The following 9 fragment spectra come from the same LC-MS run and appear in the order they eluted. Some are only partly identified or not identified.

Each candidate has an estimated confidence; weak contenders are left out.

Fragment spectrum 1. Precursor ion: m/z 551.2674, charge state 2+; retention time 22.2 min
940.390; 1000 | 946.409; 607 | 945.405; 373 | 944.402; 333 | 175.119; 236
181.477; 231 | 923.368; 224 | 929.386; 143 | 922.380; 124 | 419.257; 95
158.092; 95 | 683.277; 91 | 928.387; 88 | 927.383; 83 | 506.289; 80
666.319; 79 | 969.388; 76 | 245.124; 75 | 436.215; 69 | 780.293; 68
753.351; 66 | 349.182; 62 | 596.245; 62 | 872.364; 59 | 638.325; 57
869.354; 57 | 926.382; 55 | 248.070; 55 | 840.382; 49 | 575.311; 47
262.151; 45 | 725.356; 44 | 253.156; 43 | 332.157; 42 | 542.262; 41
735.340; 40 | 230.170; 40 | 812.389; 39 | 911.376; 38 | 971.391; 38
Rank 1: [TMTpro]-NSC[Carbamidomethyl]SSSR
ID confidence: very high, 99%
Fragment ions: 175.119 (y1) | 419.257 (b1) | 158.092 (y1-NH3) | 683.277 (y6) | 506.289 (b2) | 666.319 (b3) | 245.124 (y2-NH3) | 436.215 (y4) | 753.351 (b4) | 349.182 (y3) | 596.245 (y5) | 638.325 (a3) | 840.382 (b5) | 262.151 (y2) | 725.356 (a4) | 332.157 (y3-NH3) | 542.262 (p-H2O++) | 735.340 (b4-H2O) | 812.389 (a5)

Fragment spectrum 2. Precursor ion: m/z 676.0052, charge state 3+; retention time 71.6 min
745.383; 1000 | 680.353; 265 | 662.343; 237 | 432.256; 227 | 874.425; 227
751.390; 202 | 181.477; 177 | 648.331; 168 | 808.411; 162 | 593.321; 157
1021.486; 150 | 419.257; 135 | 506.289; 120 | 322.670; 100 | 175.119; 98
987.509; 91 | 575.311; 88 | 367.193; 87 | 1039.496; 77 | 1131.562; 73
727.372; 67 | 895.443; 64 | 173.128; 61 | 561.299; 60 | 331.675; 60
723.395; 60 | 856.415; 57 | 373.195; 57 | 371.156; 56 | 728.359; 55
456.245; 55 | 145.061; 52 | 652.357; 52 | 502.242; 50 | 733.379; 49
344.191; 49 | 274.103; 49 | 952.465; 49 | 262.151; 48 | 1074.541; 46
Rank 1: [TMTpro]-NSSSAGSGSLEPSEGLSR
ID confidence: very high, 99%
Fragment ions: 745.383 (y7) | 680.353 (b4) | 662.343 (b4-H2O) | 432.256 (y4) | 874.425 (y8) | 751.390 (b5) | 648.331 (y6) | 808.411 (b6) | 593.321 (b3) | 1021.486 (b9-H2O) | 419.257 (b1) | 506.289 (b2) | 175.119 (y1) | 987.509 (y9) | 575.311 (b3-H2O) | 1039.496 (b9) | 1131.562 (y11) | 727.372 (y7-H2O) | 895.443 (b7) | 561.299 (y5) | 723.395 (a5) | 856.415 (y8-H2O) | 373.195 (y7++) | 371.156 (int PSEG) | 728.359 (y7-NH3) | 145.061 (int GS) | 652.357 (a4) | 733.379 (b5-H2O) | 274.103 (int SEG) | 952.465 (b8) | 262.151 (y2) | 1074.541 (y10)

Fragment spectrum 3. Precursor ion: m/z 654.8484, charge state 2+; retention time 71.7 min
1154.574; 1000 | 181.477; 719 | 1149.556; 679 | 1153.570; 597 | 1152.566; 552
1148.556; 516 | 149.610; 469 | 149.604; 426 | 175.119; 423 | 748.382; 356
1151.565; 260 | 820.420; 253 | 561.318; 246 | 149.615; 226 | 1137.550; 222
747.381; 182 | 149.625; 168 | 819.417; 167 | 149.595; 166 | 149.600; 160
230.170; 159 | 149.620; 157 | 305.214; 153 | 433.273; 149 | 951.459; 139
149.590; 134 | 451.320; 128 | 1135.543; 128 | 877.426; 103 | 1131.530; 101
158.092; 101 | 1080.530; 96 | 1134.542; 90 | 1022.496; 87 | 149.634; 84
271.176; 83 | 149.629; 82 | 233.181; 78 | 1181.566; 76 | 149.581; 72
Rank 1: [TMTpro]-QEGEAMALR
ID confidence: very high, 99%
Fragment ions: 175.119 (y1) | 748.382 (b4) | 561.318 (y5) | 747.381 (y7) | 819.417 (b5) | 305.214 (intact tag) | 433.273 (b1) | 158.092 (y1-NH3) | 271.176 (y2-NH3)

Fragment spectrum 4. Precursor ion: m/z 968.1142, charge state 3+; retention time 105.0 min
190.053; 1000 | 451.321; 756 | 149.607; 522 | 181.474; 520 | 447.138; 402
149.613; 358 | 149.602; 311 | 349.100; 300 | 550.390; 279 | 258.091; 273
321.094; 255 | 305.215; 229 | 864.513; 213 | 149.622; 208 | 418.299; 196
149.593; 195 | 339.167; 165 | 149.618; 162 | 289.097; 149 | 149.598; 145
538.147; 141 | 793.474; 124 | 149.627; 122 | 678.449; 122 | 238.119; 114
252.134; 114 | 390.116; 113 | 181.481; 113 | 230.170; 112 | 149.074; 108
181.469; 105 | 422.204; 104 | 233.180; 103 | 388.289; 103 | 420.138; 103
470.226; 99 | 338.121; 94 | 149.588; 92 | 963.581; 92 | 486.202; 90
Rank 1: [Acetyl]-M[Oxidation]MC[Carbamidomethyl]GAPSATM[Oxidation]PATAETQEVADQVK[TMTpro]
ID confidence: moderate, 80%
Alternatives: [Acetyl]-MM[Oxidation]C[Carbamidomethyl]GAPSATM[Oxidation]PATAETQEVADQVK[TMTpro] (very low, 10%)
The fragments leave the site open.
Fragment ions for the leading candidate: 190.053 (b1) | 451.321 (y1) | 349.100 (int MC[Carbamidomethyl]G) | 550.390 (y2) | 321.094 (b2) | 305.215 (intact tag) | 864.513 (y5) | 289.097 (int C[Carbamidomethyl]GA) | 538.147 (b4) | 793.474 (y4) | 678.449 (y3) | 420.138 (int MC[Carbamidomethyl]GA) | 470.226 (int PATAE) | 963.581 (y6)

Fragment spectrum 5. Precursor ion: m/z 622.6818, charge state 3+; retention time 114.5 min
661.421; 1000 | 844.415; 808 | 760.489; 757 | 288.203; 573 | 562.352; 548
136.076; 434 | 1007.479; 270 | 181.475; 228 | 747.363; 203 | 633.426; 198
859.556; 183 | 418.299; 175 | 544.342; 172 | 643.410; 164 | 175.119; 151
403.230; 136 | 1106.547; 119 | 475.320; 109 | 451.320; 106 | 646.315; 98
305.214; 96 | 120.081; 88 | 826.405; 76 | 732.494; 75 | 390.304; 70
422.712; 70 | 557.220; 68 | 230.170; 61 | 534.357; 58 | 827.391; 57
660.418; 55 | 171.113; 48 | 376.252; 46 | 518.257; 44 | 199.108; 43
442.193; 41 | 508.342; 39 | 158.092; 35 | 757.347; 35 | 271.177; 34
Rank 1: [TMTpro]-IGSVVVYPTQDDLR
ID confidence: very high, 99%
Fragment ions: 661.421 (b4) | 844.415 (y7) | 760.489 (b5) | 288.203 (y2) | 562.352 (b3) | 136.076 (imm Y) | 1007.479 (y8) | 747.363 (y6) | 633.426 (a4) | 859.556 (b6) | 418.299 (b1) | 544.342 (b3-H2O) | 643.410 (b4-H2O) | 175.119 (y1) | 403.230 (y3) | 1106.547 (y9) | 475.320 (b2) | 646.315 (y5) | 305.214 (intact tag) | 826.405 (y7-H2O) | 732.494 (a5) | 390.304 (a1) | 422.712 (y7++) | 557.220 (int PTQDD) | 534.357 (a3) | 827.391 (y7-NH3) | 171.113 (int PT-CO) | 518.257 (y4) | 199.108 (int PT) | 442.193 (int PTQD) | 158.092 (y1-NH3) | 271.177 (y2-NH3)

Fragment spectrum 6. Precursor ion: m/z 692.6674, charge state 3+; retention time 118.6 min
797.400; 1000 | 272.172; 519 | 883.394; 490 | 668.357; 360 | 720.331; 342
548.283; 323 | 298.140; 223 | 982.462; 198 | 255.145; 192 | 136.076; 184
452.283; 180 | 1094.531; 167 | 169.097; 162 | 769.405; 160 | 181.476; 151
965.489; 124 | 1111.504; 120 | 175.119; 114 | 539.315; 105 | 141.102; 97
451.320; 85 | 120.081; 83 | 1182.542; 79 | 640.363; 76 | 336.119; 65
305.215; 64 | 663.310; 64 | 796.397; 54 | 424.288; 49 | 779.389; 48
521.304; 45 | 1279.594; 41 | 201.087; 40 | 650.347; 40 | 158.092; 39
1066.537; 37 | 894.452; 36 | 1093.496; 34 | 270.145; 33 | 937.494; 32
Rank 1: [TMTpro]-FSEEPAEVYGDFEPR
ID confidence: very high, 99%
Fragment ions: 797.400 (b4) | 272.172 (y2) | 883.394 (y7) | 668.357 (b3) | 720.331 (y6) | 548.283 (y4) | 298.140 (int EPA) | 982.462 (y8) | 255.145 (y2-NH3) | 136.076 (imm Y) | 452.283 (b1) | 1094.531 (b7) | 169.097 (int PA) | 769.405 (a4) | 965.489 (b6) | 1111.504 (y9) | 175.119 (y1) | 539.315 (b2) | 141.102 (int PA-CO) | 120.081 (imm F) | 1182.542 (y10) | 640.363 (a3) | 336.119 (int YGD) | 305.215 (intact tag) | 663.310 (y5) | 424.288 (a1) | 779.389 (b4-H2O) | 521.304 (b2-H2O) | 1279.594 (y11) | 201.087 (int AE) | 650.347 (b3-H2O) | 158.092 (y1-NH3) | 1066.537 (a7) | 894.452 (b5) | 1093.496 (y9-H2O) | 937.494 (a6)

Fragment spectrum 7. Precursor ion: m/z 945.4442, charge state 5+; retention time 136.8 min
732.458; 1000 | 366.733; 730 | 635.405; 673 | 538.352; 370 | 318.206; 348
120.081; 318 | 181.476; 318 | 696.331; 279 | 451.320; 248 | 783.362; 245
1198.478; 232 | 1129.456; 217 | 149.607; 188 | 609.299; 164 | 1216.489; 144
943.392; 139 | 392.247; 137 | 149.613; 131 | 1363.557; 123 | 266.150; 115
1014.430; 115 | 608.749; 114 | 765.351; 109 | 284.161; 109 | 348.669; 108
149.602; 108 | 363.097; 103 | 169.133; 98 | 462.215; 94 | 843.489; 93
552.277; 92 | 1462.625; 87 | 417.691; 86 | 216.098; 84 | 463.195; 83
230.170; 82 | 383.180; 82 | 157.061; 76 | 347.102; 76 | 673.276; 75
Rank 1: [TMTpro]-SC[Carbamidomethyl]GSSC[Carbamidomethyl]ADSFVSSSSSQPVSIFSTSQAGLSSLC[Carbamidomethyl]SDEPPSK[TMTpro]
ID confidence: high, 90%
Fragment ions: 732.458 (y4) | 366.733 (y4++) | 635.405 (y3) | 538.352 (y2) | 318.206 (y3++) | 120.081 (imm F) | 696.331 (b4) | 451.320 (y1) | 783.362 (b5) | 1198.478 (b9-H2O) | 1129.456 (b8) | 609.299 (b3) | 1216.489 (b9) | 943.392 (b6) | 392.247 (b1) | 1363.557 (b10) | 266.150 (int PVS-H2O) | 1014.430 (b7) | 765.351 (b5-H2O) | 284.161 (int PVS) | 363.097 (int C[Carbamidomethyl]SD) | 843.489 (y5-H2O) | 552.277 (b2) | 1462.625 (b11) | 216.098 (int SQ) | 347.102 (int C[Carbamidomethyl]AD)

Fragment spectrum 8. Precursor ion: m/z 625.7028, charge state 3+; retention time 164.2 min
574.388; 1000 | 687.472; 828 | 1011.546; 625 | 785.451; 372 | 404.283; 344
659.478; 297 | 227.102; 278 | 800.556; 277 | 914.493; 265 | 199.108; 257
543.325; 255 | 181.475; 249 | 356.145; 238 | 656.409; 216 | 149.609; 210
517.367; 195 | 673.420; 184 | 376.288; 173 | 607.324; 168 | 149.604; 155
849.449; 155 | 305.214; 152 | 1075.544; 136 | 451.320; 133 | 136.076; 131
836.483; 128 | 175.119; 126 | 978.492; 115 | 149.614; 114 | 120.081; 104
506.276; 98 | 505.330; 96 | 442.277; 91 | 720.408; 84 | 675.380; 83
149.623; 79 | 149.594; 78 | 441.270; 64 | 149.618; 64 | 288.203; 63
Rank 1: [TMTpro]-VLGLLPEEITAM[Oxidation]LR
ID confidence: very high, 99%
Fragment ions: 574.388 (b3) | 687.472 (b4) | 1011.546 (y9-CH4SO) | 785.451 (y7-CH4SO) | 404.283 (b1) | 659.478 (a4) | 227.102 (int PE) | 800.556 (b5) | 914.493 (y8-CH4SO) | 199.108 (int PE-CO) | 543.325 (y5-CH4SO) | 356.145 (int PEE) | 656.409 (y6-CH4SO) | 517.367 (b2) | 376.288 (a1) | 607.324 (y5) | 849.449 (y7) | 305.214 (intact tag) | 1075.544 (y9) | 175.119 (y1) | 978.492 (y8) | 506.276 (y4) | 442.277 (y4-CH4SO) | 720.408 (y6) | 288.203 (y2)

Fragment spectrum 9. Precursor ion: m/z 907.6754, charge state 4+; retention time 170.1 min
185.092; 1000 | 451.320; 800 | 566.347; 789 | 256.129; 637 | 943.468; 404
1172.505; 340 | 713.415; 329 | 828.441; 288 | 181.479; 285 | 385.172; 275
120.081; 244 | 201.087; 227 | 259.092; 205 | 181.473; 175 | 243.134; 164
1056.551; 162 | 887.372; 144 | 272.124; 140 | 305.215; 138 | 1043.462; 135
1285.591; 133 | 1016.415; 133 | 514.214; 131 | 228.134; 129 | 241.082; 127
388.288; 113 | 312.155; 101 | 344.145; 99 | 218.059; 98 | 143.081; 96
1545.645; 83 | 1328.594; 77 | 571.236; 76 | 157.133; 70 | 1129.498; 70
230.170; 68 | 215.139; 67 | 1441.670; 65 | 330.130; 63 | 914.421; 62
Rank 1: [Acetyl]-AAAEEGC[Carbamidomethyl]GVGVEDDRELEELLESALDDFDK[TMTpro]
ID confidence: high, 90%
Fragment ions: 185.092 (b2) | 451.320 (y1) | 566.347 (y2) | 256.129 (b3) | 943.468 (y5) | 713.415 (y3) | 828.441 (y4) | 385.172 (b4) | 120.081 (imm F) | 201.087 (int AE) | 259.092 (int EE) | 243.134 (int EL) | 1056.551 (y6) | 272.124 (int AAE) | 305.215 (intact tag) | 514.214 (b5) | 228.134 (a3) | 241.082 (int EE-H2O) | 344.145 (int VED) | 218.059 (int GC[Carbamidomethyl]) | 143.081 (int AA) | 571.236 (b6) | 215.139 (int EL-CO) | 330.130 (int AEE)

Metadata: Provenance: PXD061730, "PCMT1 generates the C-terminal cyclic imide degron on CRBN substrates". Organisms in this study: Homo sapiens and Mus musculus. The sample: run type: fraction series; material: hippocampus; tmt channels: wild type and Crbn knockout mice (4 each); fraction: 10. Digestion protease: trypsin. Measured on Orbitrap Eclipse (HCD).